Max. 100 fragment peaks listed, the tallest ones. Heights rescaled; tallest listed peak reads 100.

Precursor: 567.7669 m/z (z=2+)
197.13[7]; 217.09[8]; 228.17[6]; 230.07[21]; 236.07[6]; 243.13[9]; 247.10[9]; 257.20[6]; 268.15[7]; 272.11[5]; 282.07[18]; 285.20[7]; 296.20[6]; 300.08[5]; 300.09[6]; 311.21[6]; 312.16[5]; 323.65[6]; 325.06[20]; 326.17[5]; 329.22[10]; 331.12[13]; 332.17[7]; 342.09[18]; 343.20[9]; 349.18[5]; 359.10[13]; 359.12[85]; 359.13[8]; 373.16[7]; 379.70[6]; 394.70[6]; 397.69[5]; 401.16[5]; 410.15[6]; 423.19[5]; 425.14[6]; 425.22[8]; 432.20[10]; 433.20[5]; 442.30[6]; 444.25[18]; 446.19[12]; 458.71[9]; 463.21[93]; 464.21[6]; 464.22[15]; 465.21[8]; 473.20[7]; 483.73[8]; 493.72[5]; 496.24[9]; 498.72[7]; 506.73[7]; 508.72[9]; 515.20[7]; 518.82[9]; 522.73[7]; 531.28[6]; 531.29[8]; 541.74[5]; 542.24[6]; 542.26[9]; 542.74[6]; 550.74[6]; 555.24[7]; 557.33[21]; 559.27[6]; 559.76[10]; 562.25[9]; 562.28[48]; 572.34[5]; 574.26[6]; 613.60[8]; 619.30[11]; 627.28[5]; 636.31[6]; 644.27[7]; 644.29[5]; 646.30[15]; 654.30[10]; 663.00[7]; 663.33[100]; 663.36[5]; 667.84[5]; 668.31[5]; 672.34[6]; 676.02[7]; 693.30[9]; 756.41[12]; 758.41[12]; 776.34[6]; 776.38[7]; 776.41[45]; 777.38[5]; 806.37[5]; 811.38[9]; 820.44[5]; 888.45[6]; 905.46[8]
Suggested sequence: NDELTVKDSN
Confidence: confident
Next best: none in contention
Mods: none
Formula: C45H75N13O21
Explained intensity: 49%
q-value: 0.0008
Termini: one end was not made by the enzyme
Order taken from the database: N1-D2, K7-N10
Identified fragments:
y(4) 463.21
y(5) 562.28
y(6) 663.33
y(6)++ 332.17
y(7) 776.41
y(8) 905.46
b(2) 230.07
b(3) 359.12
y(4)-NH3 446.19
y(6)-NH3 646.30
y(6)-NH3++ 323.65
y(7)-H2O 758.41
y(7)-H2O++ 379.70
y(8)-NH3 888.45
b(3)-NH3 342.09
b(5)-H2O 555.24
b(6)-H2O 654.30
a(3) 331.12
int. VK 228.17
int. TVK 329.22
int. VKD 343.20
int. LTVK 442.30
int. TVKD 444.25

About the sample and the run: What were the spectra measured on? timsTOF Pro.